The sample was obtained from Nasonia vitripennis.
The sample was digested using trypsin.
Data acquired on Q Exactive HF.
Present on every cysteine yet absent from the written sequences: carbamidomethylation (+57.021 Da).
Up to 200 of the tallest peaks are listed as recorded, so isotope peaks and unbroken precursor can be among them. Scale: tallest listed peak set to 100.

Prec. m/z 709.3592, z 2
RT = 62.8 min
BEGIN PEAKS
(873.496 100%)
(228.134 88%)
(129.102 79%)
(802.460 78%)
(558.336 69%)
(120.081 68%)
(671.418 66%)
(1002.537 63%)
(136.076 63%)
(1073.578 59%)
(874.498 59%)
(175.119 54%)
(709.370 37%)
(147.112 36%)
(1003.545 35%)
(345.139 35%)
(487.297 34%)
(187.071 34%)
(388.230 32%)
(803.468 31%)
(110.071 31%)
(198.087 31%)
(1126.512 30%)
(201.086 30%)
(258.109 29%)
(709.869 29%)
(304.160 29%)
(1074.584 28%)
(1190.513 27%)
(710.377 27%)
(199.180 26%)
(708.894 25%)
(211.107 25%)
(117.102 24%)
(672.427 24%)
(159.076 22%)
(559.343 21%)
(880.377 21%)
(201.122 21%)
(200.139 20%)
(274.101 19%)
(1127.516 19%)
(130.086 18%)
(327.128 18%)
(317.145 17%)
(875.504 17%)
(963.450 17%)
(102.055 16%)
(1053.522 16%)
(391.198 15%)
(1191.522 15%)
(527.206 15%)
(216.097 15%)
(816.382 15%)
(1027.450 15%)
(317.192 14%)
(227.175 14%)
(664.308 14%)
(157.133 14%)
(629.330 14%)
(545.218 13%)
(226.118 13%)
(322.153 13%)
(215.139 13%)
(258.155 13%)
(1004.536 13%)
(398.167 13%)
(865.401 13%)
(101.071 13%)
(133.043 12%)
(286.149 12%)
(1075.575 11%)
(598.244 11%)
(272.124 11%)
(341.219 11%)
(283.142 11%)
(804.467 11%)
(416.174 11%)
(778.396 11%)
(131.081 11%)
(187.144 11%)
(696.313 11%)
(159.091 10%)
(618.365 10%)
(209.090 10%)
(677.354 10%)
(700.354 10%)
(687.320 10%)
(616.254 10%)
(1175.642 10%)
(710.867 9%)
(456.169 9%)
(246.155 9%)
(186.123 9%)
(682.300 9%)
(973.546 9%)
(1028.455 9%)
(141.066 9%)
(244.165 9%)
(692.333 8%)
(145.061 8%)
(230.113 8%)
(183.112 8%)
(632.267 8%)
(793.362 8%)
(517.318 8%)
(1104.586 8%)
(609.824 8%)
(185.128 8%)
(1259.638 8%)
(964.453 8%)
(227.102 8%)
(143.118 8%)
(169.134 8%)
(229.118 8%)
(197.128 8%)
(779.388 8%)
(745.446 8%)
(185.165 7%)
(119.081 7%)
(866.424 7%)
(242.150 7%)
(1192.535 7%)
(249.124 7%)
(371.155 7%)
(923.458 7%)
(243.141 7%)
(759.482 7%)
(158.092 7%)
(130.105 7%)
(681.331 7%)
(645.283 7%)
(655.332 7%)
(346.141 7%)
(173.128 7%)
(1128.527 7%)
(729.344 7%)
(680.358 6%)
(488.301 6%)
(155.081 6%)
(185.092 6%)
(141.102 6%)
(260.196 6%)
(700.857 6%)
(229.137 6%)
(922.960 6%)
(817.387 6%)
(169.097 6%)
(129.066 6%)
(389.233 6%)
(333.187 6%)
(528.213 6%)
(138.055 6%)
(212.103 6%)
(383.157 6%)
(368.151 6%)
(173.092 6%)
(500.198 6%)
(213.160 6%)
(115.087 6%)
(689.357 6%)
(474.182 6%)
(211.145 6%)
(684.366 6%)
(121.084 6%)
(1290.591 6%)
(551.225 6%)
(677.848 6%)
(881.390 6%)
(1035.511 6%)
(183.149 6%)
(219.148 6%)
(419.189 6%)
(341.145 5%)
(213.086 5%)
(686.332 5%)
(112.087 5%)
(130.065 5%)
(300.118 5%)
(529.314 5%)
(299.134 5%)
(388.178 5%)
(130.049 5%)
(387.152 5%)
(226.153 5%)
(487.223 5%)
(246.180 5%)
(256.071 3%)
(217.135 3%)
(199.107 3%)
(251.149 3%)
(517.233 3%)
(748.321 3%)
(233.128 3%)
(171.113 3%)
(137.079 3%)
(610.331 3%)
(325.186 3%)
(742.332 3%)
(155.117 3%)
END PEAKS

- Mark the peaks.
  y1 +R 175.119, y2 +A 246.155, y3 +A 317.192, y4 +A 388.230, y5 +V 487.297, y6 +A 558.336, y7 +L 671.418, y8 +M 802.460, y9 +A 873.496, y10 +E 1002.537, y11 +A 1073.578, y13 +GE 1259.638, b2 +AS 159.076, b3 +G 216.097, b4 +E 345.139, b5 +A 416.174, b6 +E 545.218, b7 +A 616.254, y1-NH3 158.092, b2-H2O 141.066, b3-H2O 198.087, b4-H2O 327.128, b5-H2O 398.167, b6-H2O 527.206, b7-H2O 598.244, a2 131.081, a4 317.145, a5 388.178, prec-H2O++ 700.354, int. AVA 242.150, int. GEA 258.109, int. AEA 272.124, int. SGE 274.101, int. GEAE 387.152, imm E 102.055, imm R-NH3 112.087, b4 isotope 346.141, y4 isotope 389.233, y5 isotope 488.301, b6-H2O isotope 528.213, y6 isotope 559.343, y7 isotope 672.427, prec-H2O++ isotope 700.857, y8 isotope 803.468, y8 2nd isotope 804.467, y9 isotope 874.498, y9 2nd isotope 875.504, y10 isotope 1003.545, y11 isotope 1074.584

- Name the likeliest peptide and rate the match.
  - ASGEAEAMLAVAAAR [99%]
Apparently also in the isolation window: VQYFSELNDM[Oxidation]R [z=2] - b2 228.134, y2 322.153, b3 391.198, y4 551.225, y5 664.308, y7 880.377, y8 1027.450, y9 1190.513